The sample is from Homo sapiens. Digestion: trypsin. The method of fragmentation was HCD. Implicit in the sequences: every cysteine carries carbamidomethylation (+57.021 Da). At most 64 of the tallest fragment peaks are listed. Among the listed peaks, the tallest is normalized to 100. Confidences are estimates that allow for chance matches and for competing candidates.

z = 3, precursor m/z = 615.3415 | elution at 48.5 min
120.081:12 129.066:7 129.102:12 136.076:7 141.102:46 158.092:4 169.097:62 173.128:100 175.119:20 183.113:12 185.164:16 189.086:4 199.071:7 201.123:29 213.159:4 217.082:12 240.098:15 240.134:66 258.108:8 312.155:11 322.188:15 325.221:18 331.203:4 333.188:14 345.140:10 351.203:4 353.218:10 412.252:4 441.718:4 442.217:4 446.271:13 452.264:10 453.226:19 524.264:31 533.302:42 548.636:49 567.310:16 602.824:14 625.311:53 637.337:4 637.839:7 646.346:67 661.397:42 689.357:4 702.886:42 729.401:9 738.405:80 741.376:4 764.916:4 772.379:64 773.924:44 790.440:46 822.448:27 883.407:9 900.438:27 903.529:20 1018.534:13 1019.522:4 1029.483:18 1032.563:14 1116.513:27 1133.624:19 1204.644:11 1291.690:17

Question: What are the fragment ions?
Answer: 175.119 is y1 +R | 333.188 is y3 +SA | 446.271 is y4 +I | 533.302 is y5 +S | 661.397 is y6 +K | 331.203 is y6²⁺ | 790.440 is y7 +E | 903.529 is y8 +I | 452.264 is y8²⁺ | 1032.563 is y9 +E | 1133.624 is y10 +T | 567.310 is y10²⁺ | 1204.644 is y11 +A | 602.824 is y11²⁺ | 1291.690 is y12 +S | 646.346 is y12²⁺ | 702.886 is y13²⁺ +L | 738.405 is y14²⁺ +A | 773.924 is y15²⁺ +A | 822.448 is y16²⁺ +P | 548.636 is y16³⁺ | 201.123 is b2 +SL | 158.092 is y1-NH3 | 637.337 is y12-H2O²⁺ | 729.401 is y14-H2O²⁺ | 764.916 is y15-H2O²⁺ | 183.113 is b2-H2O | 351.203 is b4-H2O | 173.128 is a2 | 141.102 is int PA-CO | 169.097 is int PA | 240.134 is int PAA | 353.218 is int LPAA | 637.839 is y12-H2O²⁺ iso1

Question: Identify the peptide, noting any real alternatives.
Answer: SLPAALSATEIEKSISAR (near certain)